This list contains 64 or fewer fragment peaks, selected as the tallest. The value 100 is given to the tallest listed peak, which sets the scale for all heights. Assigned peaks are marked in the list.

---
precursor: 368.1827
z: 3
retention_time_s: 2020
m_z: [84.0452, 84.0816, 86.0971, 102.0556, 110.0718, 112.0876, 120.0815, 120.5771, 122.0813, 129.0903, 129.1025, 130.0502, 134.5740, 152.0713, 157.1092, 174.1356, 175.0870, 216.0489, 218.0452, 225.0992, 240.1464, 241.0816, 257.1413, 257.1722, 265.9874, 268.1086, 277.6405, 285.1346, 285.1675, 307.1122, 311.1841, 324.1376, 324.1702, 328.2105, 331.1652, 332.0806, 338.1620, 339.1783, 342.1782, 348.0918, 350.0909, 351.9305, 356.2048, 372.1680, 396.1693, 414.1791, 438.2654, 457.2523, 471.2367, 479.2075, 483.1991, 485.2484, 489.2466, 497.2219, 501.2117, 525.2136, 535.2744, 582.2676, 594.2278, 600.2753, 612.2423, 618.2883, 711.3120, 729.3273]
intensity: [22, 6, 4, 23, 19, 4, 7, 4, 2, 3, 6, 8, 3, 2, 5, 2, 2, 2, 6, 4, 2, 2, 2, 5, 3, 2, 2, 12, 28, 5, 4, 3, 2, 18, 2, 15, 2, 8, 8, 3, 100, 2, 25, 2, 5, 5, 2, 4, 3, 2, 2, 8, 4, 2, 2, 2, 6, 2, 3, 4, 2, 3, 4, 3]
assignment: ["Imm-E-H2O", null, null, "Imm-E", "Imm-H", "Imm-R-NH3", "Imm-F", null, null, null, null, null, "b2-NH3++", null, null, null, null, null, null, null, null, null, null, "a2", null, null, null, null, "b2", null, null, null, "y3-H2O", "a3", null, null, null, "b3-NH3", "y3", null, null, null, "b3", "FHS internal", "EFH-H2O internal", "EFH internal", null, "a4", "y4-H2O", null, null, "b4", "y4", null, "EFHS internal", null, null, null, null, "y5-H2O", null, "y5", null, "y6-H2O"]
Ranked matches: {"RQAEEFHSV": "confident"}
PTMs: none
Molecular formula: C47H71N15O16
Calculated mass: 1101.5203 Da
Share of listed intensity explained: 46%
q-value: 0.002
Species: Homo sapiens
Neutral mass: 1101.526 Da
Order not fixed by the main ion series: R1-Q2, H7-V9

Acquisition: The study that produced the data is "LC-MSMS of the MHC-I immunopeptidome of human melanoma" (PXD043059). Material from Homo sapiens was analysed. Conditions of this sample: extract: MHC class I immunoprecipitated peptides. Enzyme: none (no digestion step). Spectra from orbitrap.